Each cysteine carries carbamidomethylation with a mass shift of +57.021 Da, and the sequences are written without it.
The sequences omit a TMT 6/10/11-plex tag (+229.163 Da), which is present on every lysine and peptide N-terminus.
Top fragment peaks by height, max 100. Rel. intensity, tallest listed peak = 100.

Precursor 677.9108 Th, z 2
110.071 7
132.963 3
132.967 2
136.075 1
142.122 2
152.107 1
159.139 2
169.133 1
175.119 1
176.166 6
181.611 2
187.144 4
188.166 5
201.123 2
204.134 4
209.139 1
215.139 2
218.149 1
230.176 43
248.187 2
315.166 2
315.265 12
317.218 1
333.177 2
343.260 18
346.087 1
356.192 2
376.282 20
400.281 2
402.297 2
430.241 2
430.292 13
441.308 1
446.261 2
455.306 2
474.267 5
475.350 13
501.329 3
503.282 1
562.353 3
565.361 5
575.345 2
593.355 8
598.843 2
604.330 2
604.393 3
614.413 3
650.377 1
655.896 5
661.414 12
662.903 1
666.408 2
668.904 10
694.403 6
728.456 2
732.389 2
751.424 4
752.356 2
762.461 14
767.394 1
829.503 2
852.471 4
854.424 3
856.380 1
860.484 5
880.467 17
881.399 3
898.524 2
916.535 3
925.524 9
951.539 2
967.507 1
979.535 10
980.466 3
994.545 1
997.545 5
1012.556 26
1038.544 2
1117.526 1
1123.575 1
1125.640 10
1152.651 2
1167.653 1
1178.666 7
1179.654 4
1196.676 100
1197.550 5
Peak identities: 376.282 -> y1 +K | 475.350 -> y2 +V | 604.393 -> y3 +E | 661.414 -> y4 +G | 762.461 -> y5 +T | 925.524 -> y6 +Y | 1012.556 -> y7 +S | 343.260 -> b1 +L | 430.292 -> b2 +S | 593.355 -> b3 +Y | 694.403 -> b4 +T | 751.424 -> b5 +G | 880.467 -> b6 +E | 979.535 -> b7 +V | 994.545 -> y7-H2O | 575.345 -> b3-H2O | 315.265 -> a1 | 402.297 -> a2 | 565.361 -> a3 | 666.408 -> a4 | 852.471 -> a6 | 951.539 -> a7 | 668.904 -> precursor-H2O++ | 136.075 -> immonium Y
Best match: LSYTGEVK
Confidence: high
Modified residues: only the fixed ones; Chemical formula: C56[13C]8H105N11[15N]2O18; Monoisotopic mass: 1353.7910 Da; Mass error: +11.9 ppm; Matched intensity: 42%; Bonds covered: 7 of 7; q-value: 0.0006; Protein: Transaldolase B (talB, P0A871); Protein positions: 263-270; Protein's organism: Escherichia coli; Observed mass: 1353.807 Da; Stretches of unproven order: none

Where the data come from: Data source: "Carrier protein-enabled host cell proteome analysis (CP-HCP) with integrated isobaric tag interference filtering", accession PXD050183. Taxonomy: Escherichia coli. Sample conditions: strain: DH5-alpha; material: cell lysate digest; medium: LB broth. Cleavage enzyme: trypsin. Peptides were fragmented with HCD and the spectra were recorded on Orbitrap Fusion.